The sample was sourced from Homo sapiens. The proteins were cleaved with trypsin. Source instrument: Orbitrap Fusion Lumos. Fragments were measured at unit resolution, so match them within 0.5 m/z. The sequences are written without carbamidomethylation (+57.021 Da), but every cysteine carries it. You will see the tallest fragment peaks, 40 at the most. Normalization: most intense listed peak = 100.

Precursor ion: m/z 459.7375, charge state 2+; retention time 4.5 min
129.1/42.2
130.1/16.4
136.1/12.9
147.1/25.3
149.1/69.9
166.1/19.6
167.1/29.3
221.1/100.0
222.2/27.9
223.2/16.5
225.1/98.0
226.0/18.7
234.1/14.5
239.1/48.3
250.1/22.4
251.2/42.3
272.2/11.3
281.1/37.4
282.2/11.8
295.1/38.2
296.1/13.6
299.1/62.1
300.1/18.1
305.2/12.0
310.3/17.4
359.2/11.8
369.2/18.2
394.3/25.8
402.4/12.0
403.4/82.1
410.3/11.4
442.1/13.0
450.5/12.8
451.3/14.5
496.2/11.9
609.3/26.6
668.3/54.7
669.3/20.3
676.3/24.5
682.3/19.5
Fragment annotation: [(129.1, "y1-H2O"), (136.1, "immonium Y"), (147.1, "y1"), (234.1, "b4²⁺ or b2-NH3"), (251.2, "b2"), (310.3, "y2 or a3"), (403.4, "y7²⁺"), (609.3, "b6"), (668.3, "y6"), (669.3, "y6 iso1")]
Possible identities:
  LHSEAAYK	98%
Monoisotopic mass: 917.4607 Da
Mass error: -0.3 ppm
Intensity explained: 29%
Backbone bonds with an ion: 4 of 7
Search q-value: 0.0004
Measured neutral mass: 917.460 Da
Order not fixed by the main ion series: S3-A6